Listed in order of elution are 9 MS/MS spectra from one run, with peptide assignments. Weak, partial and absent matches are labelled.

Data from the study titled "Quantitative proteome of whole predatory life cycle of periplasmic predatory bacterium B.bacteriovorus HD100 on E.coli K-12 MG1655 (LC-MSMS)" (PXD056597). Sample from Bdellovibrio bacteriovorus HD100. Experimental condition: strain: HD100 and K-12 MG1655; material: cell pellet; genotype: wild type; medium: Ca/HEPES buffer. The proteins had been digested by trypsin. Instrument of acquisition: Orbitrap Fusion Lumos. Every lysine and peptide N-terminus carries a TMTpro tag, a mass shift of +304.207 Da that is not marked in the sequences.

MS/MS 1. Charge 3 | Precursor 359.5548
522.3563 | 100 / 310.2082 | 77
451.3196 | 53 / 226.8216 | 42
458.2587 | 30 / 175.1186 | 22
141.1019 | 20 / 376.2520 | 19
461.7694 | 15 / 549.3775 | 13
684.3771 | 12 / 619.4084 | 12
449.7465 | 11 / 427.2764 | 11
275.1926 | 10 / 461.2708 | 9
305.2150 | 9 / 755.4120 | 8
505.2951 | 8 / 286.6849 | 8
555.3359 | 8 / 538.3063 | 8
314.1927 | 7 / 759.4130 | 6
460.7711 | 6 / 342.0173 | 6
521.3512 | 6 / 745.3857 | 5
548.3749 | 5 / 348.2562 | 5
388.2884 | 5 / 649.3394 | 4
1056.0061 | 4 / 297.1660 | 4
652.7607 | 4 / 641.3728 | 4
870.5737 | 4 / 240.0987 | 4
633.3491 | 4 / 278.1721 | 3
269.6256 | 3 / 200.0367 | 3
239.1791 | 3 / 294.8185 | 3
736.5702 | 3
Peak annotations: none
Match: no confident match

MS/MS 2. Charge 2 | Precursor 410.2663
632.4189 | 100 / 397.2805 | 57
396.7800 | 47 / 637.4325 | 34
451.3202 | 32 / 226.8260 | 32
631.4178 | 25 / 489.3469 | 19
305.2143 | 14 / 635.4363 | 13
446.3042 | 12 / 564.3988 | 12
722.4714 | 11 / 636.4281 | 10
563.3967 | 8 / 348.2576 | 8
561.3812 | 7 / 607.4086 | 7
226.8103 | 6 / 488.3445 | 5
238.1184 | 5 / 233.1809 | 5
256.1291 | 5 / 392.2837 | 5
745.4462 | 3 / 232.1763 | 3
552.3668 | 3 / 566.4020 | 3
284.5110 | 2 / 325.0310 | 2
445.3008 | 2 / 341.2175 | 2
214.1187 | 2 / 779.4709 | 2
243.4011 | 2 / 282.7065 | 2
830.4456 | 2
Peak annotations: none
Match: unknown

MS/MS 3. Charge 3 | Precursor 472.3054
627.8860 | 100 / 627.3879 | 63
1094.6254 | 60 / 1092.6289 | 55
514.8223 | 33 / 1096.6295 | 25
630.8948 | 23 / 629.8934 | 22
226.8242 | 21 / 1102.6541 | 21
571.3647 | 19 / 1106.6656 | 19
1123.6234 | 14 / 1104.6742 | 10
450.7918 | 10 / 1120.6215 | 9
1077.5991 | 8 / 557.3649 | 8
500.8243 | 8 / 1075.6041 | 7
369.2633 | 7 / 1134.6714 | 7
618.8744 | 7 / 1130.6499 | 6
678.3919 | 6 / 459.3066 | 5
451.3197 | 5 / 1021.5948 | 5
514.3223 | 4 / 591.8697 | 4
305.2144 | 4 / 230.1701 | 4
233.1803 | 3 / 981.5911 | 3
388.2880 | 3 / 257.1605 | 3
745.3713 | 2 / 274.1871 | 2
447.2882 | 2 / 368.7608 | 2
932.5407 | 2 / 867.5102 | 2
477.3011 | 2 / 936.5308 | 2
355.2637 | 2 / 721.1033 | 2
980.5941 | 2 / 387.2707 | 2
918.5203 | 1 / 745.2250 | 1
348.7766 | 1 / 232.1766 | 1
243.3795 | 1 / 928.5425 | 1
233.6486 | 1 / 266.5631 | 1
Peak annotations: none
Match: unidentified

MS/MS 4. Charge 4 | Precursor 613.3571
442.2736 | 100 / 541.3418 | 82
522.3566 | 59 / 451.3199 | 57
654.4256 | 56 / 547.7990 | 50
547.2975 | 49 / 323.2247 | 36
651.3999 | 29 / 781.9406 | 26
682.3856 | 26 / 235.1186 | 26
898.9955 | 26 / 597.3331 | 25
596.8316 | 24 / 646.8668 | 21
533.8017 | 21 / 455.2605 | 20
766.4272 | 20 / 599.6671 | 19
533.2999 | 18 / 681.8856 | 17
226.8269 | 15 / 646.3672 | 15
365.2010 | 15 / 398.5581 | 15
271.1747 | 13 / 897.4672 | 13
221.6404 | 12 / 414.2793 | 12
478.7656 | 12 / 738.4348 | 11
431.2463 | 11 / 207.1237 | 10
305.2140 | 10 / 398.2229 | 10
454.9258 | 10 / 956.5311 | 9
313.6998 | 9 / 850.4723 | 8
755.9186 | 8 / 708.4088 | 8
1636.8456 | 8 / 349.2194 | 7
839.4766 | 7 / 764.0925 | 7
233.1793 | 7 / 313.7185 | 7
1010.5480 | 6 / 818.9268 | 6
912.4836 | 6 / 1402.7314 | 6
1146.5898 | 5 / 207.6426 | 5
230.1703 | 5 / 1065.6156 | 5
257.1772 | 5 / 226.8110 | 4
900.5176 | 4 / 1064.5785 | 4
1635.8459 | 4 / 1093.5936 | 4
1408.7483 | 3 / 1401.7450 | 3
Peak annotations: none
Match: not identified
Part of the spectrum fits: LAHAMGAHVVAFTTSEAK/4 at m/z 613.09, with y1 451.3199, y2 522.3566, y3 651.3999, y4 738.4348, y5 839.4766, b7 956.5311, b8 1093.5936

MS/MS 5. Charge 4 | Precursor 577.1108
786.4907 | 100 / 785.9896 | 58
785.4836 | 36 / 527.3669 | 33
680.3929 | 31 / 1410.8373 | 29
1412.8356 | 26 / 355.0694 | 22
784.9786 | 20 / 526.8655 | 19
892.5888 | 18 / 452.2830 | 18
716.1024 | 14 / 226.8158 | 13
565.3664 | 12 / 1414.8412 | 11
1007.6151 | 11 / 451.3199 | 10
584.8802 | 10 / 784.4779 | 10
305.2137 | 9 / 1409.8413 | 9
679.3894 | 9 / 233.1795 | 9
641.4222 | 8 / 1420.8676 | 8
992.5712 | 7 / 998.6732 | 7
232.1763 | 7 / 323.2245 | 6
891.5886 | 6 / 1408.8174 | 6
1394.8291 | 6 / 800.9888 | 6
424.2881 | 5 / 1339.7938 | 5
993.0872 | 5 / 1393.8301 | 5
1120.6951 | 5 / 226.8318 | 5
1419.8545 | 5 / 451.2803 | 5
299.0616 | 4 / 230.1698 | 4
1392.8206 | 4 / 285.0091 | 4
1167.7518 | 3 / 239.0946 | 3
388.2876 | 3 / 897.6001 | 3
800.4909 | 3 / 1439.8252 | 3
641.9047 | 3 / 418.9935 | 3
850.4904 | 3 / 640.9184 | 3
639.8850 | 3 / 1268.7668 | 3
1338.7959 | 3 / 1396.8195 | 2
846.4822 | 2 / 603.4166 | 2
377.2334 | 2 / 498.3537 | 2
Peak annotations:
786.4907	b9(2+)+2i
785.9896	b9(2+)+i
785.4836	b9(2+)
452.2830	b1
565.3664	b2
451.3199	y1
584.8802	y4(2+)
305.2137	whole tag
424.2881	a1
Match: FIAPGLYAKERK, 0.60

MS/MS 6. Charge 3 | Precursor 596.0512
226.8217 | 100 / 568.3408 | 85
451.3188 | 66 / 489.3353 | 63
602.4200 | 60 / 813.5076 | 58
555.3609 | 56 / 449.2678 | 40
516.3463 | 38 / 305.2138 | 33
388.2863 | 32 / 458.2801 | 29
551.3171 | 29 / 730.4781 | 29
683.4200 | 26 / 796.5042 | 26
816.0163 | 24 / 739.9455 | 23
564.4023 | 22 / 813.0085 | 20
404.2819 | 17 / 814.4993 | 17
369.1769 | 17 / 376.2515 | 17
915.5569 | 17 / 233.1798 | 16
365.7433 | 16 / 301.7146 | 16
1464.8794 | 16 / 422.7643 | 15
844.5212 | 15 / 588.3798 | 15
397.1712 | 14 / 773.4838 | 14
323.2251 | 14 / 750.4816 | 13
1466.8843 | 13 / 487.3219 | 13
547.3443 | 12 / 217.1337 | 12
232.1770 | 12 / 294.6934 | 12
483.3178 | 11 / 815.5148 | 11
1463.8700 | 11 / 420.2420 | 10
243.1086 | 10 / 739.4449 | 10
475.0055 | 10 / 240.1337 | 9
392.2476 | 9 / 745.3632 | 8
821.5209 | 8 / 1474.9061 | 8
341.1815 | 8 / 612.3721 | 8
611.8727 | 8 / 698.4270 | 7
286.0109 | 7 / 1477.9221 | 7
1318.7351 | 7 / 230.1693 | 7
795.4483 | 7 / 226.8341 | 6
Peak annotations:
451.3188	y1
305.2138	whole tag
564.4023	y2
750.4816	y3
483.3178	b3(2+)
420.2420	b1
392.2476	a1
821.5209	y4
612.3721	b5(2+)+i
611.8727	b5(2+)
Match: DKIAWLK, 0.75

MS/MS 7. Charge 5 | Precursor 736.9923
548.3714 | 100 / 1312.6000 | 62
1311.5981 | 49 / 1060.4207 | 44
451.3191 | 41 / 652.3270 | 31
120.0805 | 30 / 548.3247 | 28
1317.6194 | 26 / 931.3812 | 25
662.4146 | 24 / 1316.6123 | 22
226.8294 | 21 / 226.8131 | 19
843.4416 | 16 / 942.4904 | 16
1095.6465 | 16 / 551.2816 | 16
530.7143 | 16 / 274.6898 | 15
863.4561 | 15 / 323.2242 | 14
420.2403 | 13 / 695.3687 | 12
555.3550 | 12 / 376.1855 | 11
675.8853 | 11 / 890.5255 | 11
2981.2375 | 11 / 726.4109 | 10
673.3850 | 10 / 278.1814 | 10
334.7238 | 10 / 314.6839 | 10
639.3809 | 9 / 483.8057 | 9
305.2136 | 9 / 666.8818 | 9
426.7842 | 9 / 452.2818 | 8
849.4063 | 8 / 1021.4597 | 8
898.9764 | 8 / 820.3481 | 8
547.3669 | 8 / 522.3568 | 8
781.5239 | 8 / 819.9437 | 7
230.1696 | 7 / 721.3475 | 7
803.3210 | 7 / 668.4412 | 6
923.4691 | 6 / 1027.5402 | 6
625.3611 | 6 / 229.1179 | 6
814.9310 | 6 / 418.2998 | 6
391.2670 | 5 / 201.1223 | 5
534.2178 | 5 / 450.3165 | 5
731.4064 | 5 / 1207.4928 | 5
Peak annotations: none
Match: unidentified

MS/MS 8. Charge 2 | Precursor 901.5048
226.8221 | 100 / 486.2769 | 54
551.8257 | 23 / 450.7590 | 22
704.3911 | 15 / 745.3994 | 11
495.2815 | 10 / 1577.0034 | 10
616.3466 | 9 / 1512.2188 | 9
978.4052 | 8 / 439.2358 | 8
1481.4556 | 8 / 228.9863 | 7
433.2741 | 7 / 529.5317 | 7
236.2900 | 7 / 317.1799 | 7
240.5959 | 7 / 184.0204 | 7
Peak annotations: none
Match: none found

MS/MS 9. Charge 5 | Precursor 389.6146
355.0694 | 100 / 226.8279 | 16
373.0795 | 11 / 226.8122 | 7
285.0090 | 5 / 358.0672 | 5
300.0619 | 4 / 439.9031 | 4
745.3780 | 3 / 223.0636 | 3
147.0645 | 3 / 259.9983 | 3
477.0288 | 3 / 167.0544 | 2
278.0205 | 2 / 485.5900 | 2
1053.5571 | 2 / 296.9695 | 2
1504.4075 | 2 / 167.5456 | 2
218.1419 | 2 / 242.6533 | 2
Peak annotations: none
Match: unknown